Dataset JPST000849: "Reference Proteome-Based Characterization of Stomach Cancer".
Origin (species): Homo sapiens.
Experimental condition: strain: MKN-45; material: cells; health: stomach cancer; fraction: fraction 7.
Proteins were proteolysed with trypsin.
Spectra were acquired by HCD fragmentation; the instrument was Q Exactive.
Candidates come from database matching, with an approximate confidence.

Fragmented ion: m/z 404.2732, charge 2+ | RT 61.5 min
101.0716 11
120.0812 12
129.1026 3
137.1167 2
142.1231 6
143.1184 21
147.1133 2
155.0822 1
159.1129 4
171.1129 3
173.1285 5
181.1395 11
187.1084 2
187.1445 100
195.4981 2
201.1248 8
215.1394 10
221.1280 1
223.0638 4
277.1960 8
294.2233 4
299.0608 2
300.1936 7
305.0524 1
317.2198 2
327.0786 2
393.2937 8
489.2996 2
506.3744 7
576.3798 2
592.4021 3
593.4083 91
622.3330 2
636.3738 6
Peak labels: 181.14 is y1 +R[Label:13C(6)], 294.22 is y2 +I, 393.29 is y3 +V, 506.37 is y4 +L, 593.41 is y5 +S, 215.14 is b2 +TI, 277.20 is y2-NH3, 576.38 is y5-NH3, 187.14 is a2, 173.13 is IS-CO internal, 201.12 is IS internal, 300.19 is SLV internal
What it could be:
* TISLVIR[Label:13C(6)]: confident
Monoisotopic mass: 806.5321 Da
Matched intensity: 73%
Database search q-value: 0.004
Protein match: Plectin (PLEC, Q15149)
Position in protein: 1227-1233
Protein's organism: Homo sapiens
Precursor neutral mass: 806.532 Da